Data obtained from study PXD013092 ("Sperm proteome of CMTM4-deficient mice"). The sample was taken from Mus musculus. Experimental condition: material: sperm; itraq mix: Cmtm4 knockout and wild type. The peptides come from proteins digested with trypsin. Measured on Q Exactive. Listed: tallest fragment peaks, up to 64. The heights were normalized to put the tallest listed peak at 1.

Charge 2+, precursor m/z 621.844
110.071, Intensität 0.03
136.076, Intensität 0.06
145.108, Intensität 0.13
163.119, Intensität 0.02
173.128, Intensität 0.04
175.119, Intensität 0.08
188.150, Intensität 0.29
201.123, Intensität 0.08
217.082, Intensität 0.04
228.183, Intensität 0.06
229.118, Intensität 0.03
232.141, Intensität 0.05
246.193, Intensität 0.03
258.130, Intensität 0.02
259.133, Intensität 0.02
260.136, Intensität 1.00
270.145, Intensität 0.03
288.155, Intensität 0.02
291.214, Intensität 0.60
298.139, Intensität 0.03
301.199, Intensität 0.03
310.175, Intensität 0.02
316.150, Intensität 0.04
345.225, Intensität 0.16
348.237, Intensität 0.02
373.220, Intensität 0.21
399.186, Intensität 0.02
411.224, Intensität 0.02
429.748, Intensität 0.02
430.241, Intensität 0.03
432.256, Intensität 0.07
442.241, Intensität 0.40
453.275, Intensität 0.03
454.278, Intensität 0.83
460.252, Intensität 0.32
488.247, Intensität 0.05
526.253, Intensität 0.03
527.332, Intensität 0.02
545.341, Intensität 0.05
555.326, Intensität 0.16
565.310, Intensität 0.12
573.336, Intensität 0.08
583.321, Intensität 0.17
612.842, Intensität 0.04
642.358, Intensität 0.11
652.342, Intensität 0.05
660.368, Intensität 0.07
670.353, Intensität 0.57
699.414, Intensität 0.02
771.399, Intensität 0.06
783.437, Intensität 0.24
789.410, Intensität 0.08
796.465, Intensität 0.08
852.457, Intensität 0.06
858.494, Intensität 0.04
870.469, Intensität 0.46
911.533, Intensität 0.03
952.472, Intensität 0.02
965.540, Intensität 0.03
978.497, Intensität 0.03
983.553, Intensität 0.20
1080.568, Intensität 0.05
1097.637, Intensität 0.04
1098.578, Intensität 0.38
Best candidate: [iTRAQ4plex]-DISLSEYK[iTRAQ4plex] [99%]
Molecular formula: C50[13C]6H91N11[15N]2O18 | Protein's organism: Mus musculus | Neutral mass: 1241.673 Da
Annotated peaks: 260.136 b(1), 454.278 y(2), 291.214 y(1), 670.353 y(4), 870.469 y(6), 442.241 b(3)-H2O, 460.252 b(3), 783.437 y(5), 373.220 b(2), 983.553 y(7), 583.321 y(3), 555.326 b(4)-H2O, 345.225 a(2), 145.108 cleaved tag, 565.310 y(3)-H2O, 642.358 b(5)-H2O, 201.123 int(IS), 573.336 b(4), 789.410 b(6), 660.368 b(5), 432.256 a(3), 136.076 immonium Y, 852.457 y(6)-H2O, 771.399 b(6)-H2O, 545.341 a(4), 232.141 a(1), 652.342 y(4)-H2O, 217.082 int(SE), 612.842 prec-H2O^2, 173.128 int(IS-CO), 965.540 y(7)-H2O, 270.145 int(SLS-H2O), 952.472 b(7), 288.155 int(SLS)